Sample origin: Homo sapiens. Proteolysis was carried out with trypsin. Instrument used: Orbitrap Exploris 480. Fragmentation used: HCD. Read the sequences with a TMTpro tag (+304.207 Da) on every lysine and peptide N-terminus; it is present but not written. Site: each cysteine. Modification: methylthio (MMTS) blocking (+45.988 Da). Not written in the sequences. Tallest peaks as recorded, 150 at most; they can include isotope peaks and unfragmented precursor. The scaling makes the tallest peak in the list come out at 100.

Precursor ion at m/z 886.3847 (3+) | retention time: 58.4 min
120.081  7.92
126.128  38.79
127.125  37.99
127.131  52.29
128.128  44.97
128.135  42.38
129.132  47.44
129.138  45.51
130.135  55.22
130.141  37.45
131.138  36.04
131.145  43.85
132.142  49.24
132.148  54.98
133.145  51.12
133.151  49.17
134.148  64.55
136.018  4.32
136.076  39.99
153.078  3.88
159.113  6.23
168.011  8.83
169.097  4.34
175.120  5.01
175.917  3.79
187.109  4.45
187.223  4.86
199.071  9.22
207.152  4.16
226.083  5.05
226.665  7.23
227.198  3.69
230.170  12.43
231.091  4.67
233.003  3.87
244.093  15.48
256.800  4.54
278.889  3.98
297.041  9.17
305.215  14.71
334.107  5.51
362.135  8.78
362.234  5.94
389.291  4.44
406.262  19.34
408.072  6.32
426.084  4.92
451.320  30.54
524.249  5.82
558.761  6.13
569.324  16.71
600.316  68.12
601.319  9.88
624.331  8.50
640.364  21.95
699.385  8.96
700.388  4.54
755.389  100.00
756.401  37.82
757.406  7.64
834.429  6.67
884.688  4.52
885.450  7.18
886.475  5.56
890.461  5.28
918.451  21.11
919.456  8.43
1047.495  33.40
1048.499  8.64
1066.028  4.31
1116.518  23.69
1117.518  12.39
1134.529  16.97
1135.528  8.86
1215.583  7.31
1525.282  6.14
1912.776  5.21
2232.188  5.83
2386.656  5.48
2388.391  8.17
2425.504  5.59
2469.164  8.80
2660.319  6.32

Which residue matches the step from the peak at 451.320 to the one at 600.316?
The difference is 148.996, which corresponds to cysteine (C) with methylthio (MMTS) blocking, residue mass 148.997.

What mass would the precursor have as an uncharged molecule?
Applying (m/z − 1.00728) × 3 yields 2656.132 Da.

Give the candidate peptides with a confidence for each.
TYADYESVNECM[+15.9949]EGVCK, probability 99%

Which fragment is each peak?
451.32: y1
600.32: y2
699.39: y3
406.26: b1
569.32: b2
640.36: b3
755.39: b4
918.45: b5
1047.50: b6
1134.53: b7
1116.52: b7-H2O
1215.58: b8-H2O
890.46: a5
159.11: internal-SV-CO
169.10: internal-SV-H2O
187.11: internal-SV
226.08: internal-NE-H2O
244.09: internal-NE
297.04: internal-CM[+15.9949]
334.11: internal-M[+15.9949]EG
408.07: internal-ECM[+15.9949]-H2O
426.08: internal-ECM[+15.9949]
136.08: imm(Y)
305.22: cleaved tag
126.13: reporter
127.13: reporter
127.13: reporter
128.13: reporter
128.14: reporter
129.13: reporter
129.14: reporter
130.14: reporter
130.14: reporter
131.14: reporter
131.15: reporter
132.14: reporter
132.15: reporter
133.15: reporter
133.15: reporter
134.15: reporter
601.32: y2 13C
700.39: y3 13C
919.46: b5 13C
1048.50: b6 13C
1117.52: b7-H2O 13C
1135.53: b7 13C

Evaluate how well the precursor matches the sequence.
With a calculated m/z of 886.3901, the error comes to -6.1 ppm.

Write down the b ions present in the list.
b1, b2, b3, b4, b5, b6 and b7.

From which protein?
Enhancer of rudimentary homolog (ERH, P84090), residues 18 to 34.

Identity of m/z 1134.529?
m/z: 1134.529 | Ion: b7 | Description: the first 7 residues (TYADYES), charge 1+